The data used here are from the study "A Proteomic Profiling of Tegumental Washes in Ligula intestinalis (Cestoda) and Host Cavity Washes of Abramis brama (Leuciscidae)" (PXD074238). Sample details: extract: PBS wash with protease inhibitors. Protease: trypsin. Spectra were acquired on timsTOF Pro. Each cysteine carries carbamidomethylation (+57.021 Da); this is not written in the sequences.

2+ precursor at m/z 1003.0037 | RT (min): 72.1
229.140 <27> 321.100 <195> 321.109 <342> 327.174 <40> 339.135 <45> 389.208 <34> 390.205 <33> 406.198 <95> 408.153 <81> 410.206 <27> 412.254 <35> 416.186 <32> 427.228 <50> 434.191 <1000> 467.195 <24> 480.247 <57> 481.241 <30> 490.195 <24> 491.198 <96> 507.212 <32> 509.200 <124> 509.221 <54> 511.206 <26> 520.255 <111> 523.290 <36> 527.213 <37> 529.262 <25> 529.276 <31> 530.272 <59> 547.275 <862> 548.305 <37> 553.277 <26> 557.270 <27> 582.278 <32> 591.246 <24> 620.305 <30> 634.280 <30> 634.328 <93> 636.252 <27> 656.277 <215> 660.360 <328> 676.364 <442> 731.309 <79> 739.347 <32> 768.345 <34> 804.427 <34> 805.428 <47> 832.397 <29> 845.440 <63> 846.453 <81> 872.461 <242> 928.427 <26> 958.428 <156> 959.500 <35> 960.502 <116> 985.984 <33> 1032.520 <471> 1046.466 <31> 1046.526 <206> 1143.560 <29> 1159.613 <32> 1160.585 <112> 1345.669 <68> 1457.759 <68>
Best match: (+27.99)-YELLINAQPMQPVADFK [90%]
Chemical formula: C92H141N21O27S; Monoisotopic mass: 2004.0026 Da; Mass error: -4.9 ppm; Neutral mass: 2003.993 Da; Order not shown by the fragments: Y1-E2, N6-A7, P9-M10, P12-V13, A14-K17
Labelled peaks: b3 434.191, b4 547.275, y9 1032.520, y6 676.364, b2 321.109, b5 660.360, y10 1160.585, a3 406.198, y12 1345.669, b7 845.440, y4 480.247, int. INAQ 427.228, int. LINA 412.254, y7 804.427, b3-H2O 416.186, y10-NH3 1143.560, int. PMQPV 553.277, b4-H2O 529.262